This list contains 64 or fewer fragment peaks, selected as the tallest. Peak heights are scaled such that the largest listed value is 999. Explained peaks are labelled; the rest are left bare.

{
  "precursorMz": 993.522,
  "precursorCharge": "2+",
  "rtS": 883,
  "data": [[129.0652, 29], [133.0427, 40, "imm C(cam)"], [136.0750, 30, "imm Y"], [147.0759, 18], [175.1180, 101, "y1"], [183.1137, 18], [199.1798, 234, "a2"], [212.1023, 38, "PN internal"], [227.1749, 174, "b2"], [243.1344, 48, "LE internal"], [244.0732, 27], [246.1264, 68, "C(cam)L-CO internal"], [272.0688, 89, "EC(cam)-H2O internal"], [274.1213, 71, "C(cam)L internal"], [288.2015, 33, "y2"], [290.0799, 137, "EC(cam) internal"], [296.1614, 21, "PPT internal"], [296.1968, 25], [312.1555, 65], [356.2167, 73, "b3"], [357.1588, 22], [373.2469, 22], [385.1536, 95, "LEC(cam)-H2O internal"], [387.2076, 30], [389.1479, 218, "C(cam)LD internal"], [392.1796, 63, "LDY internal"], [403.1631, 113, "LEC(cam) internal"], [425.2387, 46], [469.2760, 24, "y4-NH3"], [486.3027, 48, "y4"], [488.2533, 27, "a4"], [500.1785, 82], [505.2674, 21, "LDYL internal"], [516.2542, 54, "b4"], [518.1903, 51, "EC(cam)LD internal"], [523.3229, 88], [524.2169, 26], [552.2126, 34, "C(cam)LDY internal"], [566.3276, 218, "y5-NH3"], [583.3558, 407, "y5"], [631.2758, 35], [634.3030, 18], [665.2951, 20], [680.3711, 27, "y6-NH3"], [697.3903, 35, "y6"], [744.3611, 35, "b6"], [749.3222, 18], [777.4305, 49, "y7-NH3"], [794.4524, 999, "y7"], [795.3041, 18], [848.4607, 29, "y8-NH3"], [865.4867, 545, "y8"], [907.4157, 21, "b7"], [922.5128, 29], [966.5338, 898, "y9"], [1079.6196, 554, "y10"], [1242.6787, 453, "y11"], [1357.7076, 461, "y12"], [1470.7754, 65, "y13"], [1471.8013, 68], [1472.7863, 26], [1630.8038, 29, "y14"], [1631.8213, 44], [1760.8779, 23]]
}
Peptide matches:
* LLEC(cam)LDYLTAPNPPTIR (very high, 99%)
PTMs: carbamidomethylation on C4 | Formula: C89H144N22O27S | Calculated monoisotopic mass: 1985.0292 Da | Intensity explained: 89% | Bond coverage: 14 of 16 | Observed mass: 1985.029 Da | Residues the ladder does not order: P14-T15

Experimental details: Digestion was done with trypsin. What were the spectra measured on? Orbitrap Fusion Lumos.